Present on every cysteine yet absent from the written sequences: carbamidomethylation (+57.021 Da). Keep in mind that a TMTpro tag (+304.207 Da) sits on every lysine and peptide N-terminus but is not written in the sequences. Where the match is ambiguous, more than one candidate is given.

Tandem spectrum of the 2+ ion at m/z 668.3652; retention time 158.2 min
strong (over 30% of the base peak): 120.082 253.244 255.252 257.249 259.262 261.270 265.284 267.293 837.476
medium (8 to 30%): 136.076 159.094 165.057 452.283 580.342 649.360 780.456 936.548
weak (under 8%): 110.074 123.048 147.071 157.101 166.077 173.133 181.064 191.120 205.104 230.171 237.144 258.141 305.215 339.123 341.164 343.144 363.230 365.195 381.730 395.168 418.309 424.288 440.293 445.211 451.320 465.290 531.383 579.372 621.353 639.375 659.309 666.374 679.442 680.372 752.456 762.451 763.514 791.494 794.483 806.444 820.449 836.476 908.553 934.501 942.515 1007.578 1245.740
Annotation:
452.283: b1 +F
580.342: b2 +Q
780.456: b4 +SL
837.476: b5 +G
936.548: b6 +V
1007.578: b7 +A
649.360: b3-H2O
762.451: b4-H2O
820.449: b5-NH3
424.288: a1
639.375: a3
908.553: a6
120.082: imm. F
136.076: imm. Y
305.215: tag ion
Proposed sequence: FQSLGVAFY - confident, 98%
Molecular formula: C59[13C]7H95N11[15N]2O16 | Precursor error: -2.8 ppm | Order taken from the database: S3-L4, F8-Y9

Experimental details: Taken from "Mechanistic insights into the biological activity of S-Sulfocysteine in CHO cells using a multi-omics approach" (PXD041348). The sample was prepared from Cricetulus griseus. Recorded for this sample: run type: fraction series; strain: CHO-K1 GS; material: cells; extract: tryptic peptides, high pH reversed-phase fraction; fraction: fraction 4. The protease here was trypsin. Measurements were performed with timsTOF Pro as the instrument.